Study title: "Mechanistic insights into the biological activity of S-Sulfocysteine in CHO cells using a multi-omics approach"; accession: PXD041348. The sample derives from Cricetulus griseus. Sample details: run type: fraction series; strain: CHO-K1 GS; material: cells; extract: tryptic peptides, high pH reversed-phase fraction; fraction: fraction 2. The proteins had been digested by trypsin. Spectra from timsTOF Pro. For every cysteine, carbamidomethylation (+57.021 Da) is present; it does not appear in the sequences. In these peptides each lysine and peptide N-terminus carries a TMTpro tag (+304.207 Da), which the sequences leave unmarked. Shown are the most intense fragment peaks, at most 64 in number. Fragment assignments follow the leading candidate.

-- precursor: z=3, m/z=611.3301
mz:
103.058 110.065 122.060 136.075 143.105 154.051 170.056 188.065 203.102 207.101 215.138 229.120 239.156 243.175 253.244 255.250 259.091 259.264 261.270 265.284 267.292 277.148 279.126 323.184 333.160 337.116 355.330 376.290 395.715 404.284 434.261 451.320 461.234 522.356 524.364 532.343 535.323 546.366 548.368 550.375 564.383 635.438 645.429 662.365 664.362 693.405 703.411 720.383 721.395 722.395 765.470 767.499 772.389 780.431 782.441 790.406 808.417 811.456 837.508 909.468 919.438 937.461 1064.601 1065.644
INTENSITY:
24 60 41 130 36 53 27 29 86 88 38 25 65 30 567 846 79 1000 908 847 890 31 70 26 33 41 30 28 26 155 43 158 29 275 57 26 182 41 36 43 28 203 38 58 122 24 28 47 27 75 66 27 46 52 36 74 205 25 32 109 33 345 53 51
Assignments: 937.461 (b6) | 522.356 (y2) | 808.417 (b5) | 635.438 (y3) | 535.323 (b2) | 451.320 (y1) | 404.284 (b1) | 664.362 (b3) | 909.468 (a6) | 790.406 (b5-H2O) | 376.290 (a1) | 721.395 (b4)
Peptide call: VMEGSEMELAK (almost certain)
Mods: only the fixed ones; Elemental formula: C66[13C]14H136N14[15N]4O25S2; Calculated monoisotopic mass: 1830.9717 Da; Error: -1.7 ppm; Explained intensity: 21%; Cleavages seen: 9 of 10; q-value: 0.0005; Residues whose order the peaks leave open: M7-E8